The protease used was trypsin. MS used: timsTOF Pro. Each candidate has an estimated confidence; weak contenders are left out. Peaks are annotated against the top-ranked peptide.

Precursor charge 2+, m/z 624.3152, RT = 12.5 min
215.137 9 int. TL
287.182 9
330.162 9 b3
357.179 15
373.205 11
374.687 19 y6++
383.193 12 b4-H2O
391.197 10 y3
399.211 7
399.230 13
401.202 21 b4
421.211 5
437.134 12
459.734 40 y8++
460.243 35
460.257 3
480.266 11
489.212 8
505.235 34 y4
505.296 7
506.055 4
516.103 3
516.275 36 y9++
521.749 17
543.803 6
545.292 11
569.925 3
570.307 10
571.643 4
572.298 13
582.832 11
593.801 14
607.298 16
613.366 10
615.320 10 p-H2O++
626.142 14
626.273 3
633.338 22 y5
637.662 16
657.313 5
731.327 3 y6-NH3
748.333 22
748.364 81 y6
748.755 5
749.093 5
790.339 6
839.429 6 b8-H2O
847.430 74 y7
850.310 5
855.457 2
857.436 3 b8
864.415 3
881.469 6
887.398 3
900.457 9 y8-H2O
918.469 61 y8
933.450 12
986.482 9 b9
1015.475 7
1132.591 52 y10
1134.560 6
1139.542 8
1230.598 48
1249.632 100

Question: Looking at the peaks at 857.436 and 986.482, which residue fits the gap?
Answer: The observed gap, 129.046, agrees with the residue mass of glutamate (E), 129.043.

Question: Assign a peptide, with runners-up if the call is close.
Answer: N(+0.98)TLAVDKNESR 99%

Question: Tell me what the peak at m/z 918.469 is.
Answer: m/z 918.469 = y8; the last 8 residues (AVDKNESR), charge 1+.

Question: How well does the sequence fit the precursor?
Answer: Calc. m/z 624.3149, error +0.4 ppm.

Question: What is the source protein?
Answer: DNA-directed RNA polymerase subunit beta (rpoB, Q57CP8), residues 359 to 369.